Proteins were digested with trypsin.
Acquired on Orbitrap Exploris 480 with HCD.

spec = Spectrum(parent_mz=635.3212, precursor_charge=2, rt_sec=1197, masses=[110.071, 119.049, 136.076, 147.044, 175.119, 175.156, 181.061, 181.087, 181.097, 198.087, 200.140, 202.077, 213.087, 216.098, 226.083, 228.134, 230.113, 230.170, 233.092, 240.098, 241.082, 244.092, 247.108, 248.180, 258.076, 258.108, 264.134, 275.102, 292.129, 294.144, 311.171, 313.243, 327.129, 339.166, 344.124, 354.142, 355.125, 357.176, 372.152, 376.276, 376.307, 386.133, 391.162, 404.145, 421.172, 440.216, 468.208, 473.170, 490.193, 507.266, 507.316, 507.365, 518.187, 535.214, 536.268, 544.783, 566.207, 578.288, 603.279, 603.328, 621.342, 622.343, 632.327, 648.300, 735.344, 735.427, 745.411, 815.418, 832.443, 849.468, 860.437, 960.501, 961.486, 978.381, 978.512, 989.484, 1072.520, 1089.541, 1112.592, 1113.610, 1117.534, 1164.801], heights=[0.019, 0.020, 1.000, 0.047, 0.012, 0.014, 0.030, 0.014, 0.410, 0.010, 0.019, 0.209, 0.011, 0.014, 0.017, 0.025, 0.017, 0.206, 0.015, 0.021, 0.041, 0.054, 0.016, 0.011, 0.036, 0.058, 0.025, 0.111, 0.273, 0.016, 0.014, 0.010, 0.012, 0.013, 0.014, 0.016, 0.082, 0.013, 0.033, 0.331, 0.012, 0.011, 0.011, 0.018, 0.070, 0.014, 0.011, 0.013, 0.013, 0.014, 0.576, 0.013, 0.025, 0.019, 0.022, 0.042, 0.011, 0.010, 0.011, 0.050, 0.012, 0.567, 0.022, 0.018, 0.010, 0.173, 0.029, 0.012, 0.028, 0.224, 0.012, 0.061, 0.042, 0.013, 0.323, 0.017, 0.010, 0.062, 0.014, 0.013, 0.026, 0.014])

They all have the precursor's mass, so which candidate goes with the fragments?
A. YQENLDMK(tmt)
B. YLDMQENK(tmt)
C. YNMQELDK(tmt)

A, namely YQENLDMK(tmt).

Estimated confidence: 99%
What each peak is:
immonium Y	136.076
internal-NL-CO	200.140
internal-EN-CO	216.098
internal-EN-H2O	226.083
internal-NL	228.134
internal-QE-CO	230.113
intact tag	230.170
internal-QE-H2O	240.098
internal-EN	244.092
internal-QE	258.108
a2	264.134
b2-NH3	275.102
b2	292.129
internal-ENL-H2O	339.166
internal-QEN-H2O	354.142
internal-ENL	357.176
internal-QEN	372.152
y1	376.276
b3-NH3	404.145
b3	421.172
y2	507.316
b4-NH3	518.187
b4	535.214
y7-H2O^2	544.783
y3	622.343
b5	648.300
y4	735.427
y5-NH3	832.443
y5	849.468
y6-H2O	960.501
y6-NH3	961.486
y6	978.512
y7-NH3	1089.541